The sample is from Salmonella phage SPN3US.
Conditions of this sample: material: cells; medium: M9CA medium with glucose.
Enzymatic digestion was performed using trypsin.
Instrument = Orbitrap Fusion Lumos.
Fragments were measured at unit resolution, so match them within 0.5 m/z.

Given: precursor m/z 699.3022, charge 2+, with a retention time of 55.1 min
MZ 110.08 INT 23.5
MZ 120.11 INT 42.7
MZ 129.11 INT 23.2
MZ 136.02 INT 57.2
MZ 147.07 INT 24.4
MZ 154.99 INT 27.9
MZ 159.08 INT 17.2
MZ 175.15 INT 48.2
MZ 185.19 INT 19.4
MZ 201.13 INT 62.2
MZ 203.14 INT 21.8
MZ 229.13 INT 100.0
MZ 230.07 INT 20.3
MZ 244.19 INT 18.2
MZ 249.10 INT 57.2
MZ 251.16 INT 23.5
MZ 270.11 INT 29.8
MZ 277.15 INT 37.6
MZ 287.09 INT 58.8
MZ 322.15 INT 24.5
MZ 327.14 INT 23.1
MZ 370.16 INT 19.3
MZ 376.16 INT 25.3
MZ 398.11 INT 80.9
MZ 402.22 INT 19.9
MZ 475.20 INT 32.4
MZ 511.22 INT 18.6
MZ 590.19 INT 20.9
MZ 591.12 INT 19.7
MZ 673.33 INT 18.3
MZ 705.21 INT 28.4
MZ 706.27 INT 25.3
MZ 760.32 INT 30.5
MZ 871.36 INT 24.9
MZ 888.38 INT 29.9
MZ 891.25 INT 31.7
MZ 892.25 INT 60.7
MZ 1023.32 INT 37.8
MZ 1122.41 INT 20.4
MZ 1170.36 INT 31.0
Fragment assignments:
mz,ion
229.13,b2
201.13,a2
136.02,imm. Y
175.15,y1
120.11,imm. F
475.20,y3
891.25,y6
705.21,y5
376.16,b3
110.08,imm. H
590.19,y4
159.08,imm. W
Peptide candidates:
1. VEFMWDDYHR, very high
Modified residues: none; Monoisotopic mass: 1396.5870 Da; Explained intensity: 37%; Backbone bonds with an ion: 7 of 9; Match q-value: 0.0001; Measured neutral mass: 1396.590 Da; Residues whose order the peaks leave open: V1-E2, Y8-H9